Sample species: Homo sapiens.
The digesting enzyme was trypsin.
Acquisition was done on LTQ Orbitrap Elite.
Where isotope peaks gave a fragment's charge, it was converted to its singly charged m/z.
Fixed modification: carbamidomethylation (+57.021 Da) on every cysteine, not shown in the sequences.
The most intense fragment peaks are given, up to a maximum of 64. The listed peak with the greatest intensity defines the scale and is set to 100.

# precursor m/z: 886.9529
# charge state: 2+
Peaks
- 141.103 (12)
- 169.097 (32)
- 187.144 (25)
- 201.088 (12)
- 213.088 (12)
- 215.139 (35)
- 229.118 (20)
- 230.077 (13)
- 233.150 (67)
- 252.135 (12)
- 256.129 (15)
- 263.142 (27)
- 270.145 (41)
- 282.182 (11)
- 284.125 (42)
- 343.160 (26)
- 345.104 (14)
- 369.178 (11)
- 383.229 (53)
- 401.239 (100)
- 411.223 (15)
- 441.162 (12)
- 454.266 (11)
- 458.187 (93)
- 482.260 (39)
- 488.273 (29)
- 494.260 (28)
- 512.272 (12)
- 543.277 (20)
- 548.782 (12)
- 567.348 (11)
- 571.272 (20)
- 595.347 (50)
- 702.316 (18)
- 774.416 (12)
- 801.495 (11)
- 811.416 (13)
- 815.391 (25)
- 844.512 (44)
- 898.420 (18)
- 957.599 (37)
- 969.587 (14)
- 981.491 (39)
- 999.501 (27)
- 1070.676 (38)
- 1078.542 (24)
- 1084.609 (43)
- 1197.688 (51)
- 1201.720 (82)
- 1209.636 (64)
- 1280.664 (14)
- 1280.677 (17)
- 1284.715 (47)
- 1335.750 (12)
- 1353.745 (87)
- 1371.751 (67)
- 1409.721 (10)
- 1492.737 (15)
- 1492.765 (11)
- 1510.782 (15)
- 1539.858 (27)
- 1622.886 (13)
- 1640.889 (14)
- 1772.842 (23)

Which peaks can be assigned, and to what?
229.118 -> b2 | 263.142 -> y2 | 454.266 -> a5 | 482.260 -> b5 | 567.348 -> a6 | 595.347 -> b6 | 774.416 -> y7 | 811.416 -> b8 | 981.491 -> b10-H2O | 999.501 -> b10 | 1078.542 -> b11-H2O | 1209.636 -> b12 | 1280.677 -> b13 | 1409.721 -> b14 | 1492.765 -> b15-H2O | 1510.782 -> b15

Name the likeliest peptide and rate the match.
IDGPVISESTPIAETIM
Match confidence: almost certain, 99%
Alternatives: none

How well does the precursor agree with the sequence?
m/z (calc) = 886.9530; error = -0.1 ppm.

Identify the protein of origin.
Lamina-associated polypeptide 2, isoforms beta/gamma (TMPO, P42167), residues 270 to 286.

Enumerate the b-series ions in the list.
b2, b5, b6, b8, b10, b12, b13, b14 and b15.